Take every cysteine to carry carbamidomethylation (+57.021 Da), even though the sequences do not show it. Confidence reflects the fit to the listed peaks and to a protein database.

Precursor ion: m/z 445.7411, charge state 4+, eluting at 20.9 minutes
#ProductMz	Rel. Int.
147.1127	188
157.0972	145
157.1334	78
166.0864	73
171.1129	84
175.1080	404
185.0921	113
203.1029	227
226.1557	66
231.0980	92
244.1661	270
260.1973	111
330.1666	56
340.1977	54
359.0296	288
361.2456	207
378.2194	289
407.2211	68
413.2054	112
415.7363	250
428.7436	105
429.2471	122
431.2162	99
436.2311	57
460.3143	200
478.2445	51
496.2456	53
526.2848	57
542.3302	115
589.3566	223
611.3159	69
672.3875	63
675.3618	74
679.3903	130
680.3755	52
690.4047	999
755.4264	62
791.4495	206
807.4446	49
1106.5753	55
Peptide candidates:
* IAVM(+15.99)KDGEIQHLGQPK | 0.99
PTMs: oxidation on M4; Formula: C77H130N22O24S; Monoisotopic mass: 1778.9349 Da; Explained intensity: 22%; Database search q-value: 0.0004; Neutral mass: 1778.935 Da
Matched peaks: 147.1127 = y1, 157.1334 = a2, 226.1557 = y2-H2O, 244.1661 = y2, 340.1977 = y6++, 429.2471 = y4, 436.2311 = internal QHLG, 478.2445 = b9-H2O++, 542.3302 = y5, 611.3159 = y11++, 675.3618 = y12++, 679.3903 = y6, 807.4446 = y7

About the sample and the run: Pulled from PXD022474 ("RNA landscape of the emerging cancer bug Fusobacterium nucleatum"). This sample is of Fusobacterium nucleatum subsp. nucleatum ATCC 23726 origin. Sample conditions: strain: ATCC 23726. Protease for the digest: trypsin. Instrument: Orbitrap Fusion (fragmentation by HCD).